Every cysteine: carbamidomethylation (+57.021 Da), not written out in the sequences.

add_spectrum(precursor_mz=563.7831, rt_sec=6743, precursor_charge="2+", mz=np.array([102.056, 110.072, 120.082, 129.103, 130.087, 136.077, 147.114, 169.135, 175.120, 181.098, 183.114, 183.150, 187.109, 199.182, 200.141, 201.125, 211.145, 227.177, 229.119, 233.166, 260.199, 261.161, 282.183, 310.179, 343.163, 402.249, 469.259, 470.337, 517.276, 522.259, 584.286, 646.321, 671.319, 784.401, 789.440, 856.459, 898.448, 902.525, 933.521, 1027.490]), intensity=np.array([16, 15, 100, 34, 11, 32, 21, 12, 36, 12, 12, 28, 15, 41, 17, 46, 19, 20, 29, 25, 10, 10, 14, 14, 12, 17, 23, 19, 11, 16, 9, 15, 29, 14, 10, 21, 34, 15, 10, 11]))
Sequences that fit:
* VENLSDFFR	99%
Modified residues: none; Calculated monoisotopic mass: 1125.5455 Da; Share of listed intensity explained: 42%; Backbone bonds with an ion: 7 of 8; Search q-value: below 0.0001; Protein: Protein arginine methyltransferase NDUFAF7 (CAALFM_CR07200WA, A0A1D8PTF3); Residues whose order the peaks leave open: none
Annotated peaks: {"120.08": "Imm-F", "201.13": "a2", "175.12": "y1", "898.45": "y7", "671.32": "y5", "229.12": "b2", "469.26": "y3", "102.06": "Imm-E", "784.40": "y6", "343.16": "b3", "1027.49": "y8", "584.29": "y4"}

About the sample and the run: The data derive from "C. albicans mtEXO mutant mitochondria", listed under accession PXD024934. Taxon: Candida albicans. Sample details: material: isolated mitochondria; extract: FASP trypsin digest. Digestion was done with trypsin. How were the spectra acquired? On LTQ Orbitrap Elite, using HCD.